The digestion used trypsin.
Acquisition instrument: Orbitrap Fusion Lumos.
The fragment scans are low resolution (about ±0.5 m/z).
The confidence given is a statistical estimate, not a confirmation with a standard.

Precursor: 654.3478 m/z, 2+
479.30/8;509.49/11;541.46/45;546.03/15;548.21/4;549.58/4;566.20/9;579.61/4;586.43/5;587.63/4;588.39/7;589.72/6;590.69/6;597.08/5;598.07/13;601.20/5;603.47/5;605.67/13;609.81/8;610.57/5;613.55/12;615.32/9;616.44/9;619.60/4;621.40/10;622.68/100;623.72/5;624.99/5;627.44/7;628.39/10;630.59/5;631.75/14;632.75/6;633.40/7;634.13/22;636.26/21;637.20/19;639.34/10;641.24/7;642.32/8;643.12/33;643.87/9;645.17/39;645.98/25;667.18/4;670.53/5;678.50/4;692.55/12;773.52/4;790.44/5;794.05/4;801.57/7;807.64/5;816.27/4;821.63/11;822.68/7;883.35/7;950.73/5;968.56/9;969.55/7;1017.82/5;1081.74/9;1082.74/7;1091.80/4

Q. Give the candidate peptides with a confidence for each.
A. ILLM(+15.99)ESGGDTKK (very strong)

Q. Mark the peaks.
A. {"y6": 605.67, "y7": 692.55, "y8": 821.63, "y9": 968.56, "y10": 1081.74, "y10^2": 541.46, "y11^2": 598.07, "b5": 616.44, "precursor-H2O^2": 645.17, "y8 M+1": 822.68, "y10 M+1": 1082.74}

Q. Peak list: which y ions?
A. y6, y7, y8, y9, y10 and y11.

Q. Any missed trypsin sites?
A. Number missed: 1, directly after K11.

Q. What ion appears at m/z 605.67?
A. The peak at m/z 605.67 belongs to y6, i.e. the last 6 residues (GGDTKK), charge 1+.